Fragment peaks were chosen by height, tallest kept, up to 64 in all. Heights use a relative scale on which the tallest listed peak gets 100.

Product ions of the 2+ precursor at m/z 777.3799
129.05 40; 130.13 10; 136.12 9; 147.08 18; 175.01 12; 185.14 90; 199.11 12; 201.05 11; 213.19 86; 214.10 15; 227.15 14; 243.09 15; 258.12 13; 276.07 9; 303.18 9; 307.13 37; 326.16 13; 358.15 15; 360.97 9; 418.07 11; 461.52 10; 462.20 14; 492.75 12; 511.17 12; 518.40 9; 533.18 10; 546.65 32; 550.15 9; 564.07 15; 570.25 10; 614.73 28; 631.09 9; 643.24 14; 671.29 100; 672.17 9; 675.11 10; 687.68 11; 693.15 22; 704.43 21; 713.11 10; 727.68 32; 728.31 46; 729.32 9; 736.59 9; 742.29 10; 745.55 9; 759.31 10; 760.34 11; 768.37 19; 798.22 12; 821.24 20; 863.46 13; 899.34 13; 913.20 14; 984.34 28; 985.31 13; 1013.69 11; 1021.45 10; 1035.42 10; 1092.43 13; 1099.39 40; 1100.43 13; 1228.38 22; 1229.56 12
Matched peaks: y1 +K = 147.08 | y2 +C(+57.02) = 307.13 | y4 +QE = 564.07 | y5 +E = 693.15 | y6 +K = 821.24 | y7 +Y = 984.34 | y7 2+ = 492.75 | y8 +D = 1099.39 | y8 2+ = 550.15 | y9 +E = 1228.38 | y9 2+ = 614.73 | y10 2+ +I = 671.29 | y11 2+ +L = 728.31 | b2 +VL = 213.19 | b3 +I = 326.16 | b5 +ED = 570.25 | y1-H2O = 129.05 | y3-H2O = 418.07 | y5-H2O = 675.11 | a2 = 185.14 | p-H2O 2+ = 768.37 | imm Y = 136.12 | y7 isotope = 985.31
Candidates:
1. VLIEDYKEQEC(+57.02)K (99%)
Modified residues: carbamidomethylation on C11
Calculated mass: 1552.7443 Da
Error: +0.6 ppm
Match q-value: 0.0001
Neutral mass: 1552.745 Da
Order not fixed by the main ion series: Q9-E10

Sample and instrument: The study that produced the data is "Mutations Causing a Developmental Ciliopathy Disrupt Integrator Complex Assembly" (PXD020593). The study covers Drosophila melanogaster and Homo sapiens. Experimental condition: strain: S2. The digestion used trypsin. The experiment used Orbitrap Fusion as its mass spectrometer. MS2 resolution: low (0.5 m/z tolerance).